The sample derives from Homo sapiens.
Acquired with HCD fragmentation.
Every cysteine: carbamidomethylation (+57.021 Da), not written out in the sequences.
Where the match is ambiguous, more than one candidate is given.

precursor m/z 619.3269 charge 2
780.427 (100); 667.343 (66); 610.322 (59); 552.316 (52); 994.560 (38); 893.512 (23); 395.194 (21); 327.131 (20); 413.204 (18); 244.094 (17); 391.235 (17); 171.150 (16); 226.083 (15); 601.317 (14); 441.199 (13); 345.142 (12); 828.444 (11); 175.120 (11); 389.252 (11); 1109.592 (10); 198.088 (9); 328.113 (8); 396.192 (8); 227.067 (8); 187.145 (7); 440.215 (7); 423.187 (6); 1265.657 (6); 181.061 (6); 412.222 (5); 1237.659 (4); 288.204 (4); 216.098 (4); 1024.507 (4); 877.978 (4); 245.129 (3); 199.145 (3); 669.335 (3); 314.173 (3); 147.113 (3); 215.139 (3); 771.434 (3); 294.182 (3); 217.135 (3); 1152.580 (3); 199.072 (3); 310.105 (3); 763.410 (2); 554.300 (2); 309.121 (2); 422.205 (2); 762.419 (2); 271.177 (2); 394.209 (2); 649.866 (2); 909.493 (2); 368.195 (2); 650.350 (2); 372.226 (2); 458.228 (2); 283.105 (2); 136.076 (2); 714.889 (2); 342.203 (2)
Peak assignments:
  175.120 y1 +R
  288.204 y2 +L
  389.252 y3 +T
  552.316 y4 +Y
  667.343 y5 +D
  780.427 y6 +L
  893.512 y7 +I
  994.560 y8 +T
  1109.592 y9 +D
  244.094 b2 +QD
  345.142 b3 +T
  458.228 b4 +I
  271.177 y2-NH3
  372.226 y3-NH3
  762.419 y6-H2O
  226.083 b2-H2O
  227.067 b2-NH3
  327.131 b3-H2O
  328.113 b3-NH3
  440.215 b4-H2O
  441.199 b4-NH3
  216.098 a2
  610.322 parent-H2O++
  187.145 int TI-CO
  215.139 int TI
  342.203 int ILD
  136.076 imm Y
Best candidate: QDTILDYTLR, near certain
PTMs: none
Theoretical neutral mass: 1236.6350 Da
Share of listed intensity explained: 71%
Bonds covered: 9 of 9
Protein: Oxidized purine nucleoside triphosphate hydrolase (NUDT1, P36639)
Position in protein: 142-151
Organism: Homo sapiens
Precursor neutral mass: 1236.639 Da
Order not fixed by the main ion series: none